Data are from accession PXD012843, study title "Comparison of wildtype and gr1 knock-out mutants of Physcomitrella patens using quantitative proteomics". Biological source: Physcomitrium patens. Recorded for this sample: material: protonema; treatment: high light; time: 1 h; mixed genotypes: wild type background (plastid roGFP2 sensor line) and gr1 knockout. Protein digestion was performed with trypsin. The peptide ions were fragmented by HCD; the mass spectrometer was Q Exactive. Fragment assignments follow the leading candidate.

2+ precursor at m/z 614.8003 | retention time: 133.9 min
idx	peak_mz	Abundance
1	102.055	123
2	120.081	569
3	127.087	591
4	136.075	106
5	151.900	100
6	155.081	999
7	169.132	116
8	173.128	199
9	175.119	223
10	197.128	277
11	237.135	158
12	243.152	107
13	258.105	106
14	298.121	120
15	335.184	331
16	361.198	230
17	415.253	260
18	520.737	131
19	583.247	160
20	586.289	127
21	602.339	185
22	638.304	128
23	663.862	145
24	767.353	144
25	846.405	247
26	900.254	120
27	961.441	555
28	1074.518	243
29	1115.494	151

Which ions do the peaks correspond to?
{"b2": 155.081, "a2": 127.087, "y7": 961.441, "y6": 846.405, "y8": 1074.518, "y2": 361.198, "y1": 175.119, "y4": 602.339, "y9^2": 586.289, "imm E": 102.055}

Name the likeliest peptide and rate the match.
GPLDEDQIWR
Match confidence: confident

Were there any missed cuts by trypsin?
No missed cleavages.